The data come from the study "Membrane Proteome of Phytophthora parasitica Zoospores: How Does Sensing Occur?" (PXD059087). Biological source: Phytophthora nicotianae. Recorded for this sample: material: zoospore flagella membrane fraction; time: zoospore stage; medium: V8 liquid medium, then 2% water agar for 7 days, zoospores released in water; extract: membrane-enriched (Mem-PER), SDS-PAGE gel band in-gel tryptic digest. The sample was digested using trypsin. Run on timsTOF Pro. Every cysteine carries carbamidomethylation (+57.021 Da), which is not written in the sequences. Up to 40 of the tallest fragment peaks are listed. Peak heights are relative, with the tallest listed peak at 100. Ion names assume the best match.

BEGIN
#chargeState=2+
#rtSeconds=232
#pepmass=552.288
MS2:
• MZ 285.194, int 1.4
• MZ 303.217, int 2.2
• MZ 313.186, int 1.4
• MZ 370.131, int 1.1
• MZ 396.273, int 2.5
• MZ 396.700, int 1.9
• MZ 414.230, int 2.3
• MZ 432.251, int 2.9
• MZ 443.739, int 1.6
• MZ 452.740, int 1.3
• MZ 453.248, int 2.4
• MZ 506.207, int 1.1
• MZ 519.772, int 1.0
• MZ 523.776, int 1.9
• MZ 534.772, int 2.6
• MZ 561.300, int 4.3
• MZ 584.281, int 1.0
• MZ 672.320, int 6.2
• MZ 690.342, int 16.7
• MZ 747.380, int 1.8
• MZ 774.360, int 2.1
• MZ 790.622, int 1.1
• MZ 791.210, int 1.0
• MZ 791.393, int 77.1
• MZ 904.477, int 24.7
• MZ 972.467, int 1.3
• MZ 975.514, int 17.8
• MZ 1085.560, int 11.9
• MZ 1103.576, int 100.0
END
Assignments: 303.217 y2 +KR; 432.251 y3 +E; 561.300 y4 +E; 690.342 y5 +E; 791.393 y6 +T; 904.477 y7 +L; 452.740 y7^2+; 975.514 y8 +A; 523.776 y9^2+ +A; 313.186 b4; 414.230 b5 +T; 672.320 b7 +EE; 774.360 y6-NH3; 443.739 y7-H2O^2+; 285.194 a4; 1103.576 p
Possible identities:
  GAALTEEEKR (0.99)
Mods: none
Chemical formula: C45H78N14O18
Calculated monoisotopic mass: 1102.5619 Da
Measured neutral mass: 1102.561 Da
Termini: one end was not made by the enzyme
Stretches of unproven order: K9-R10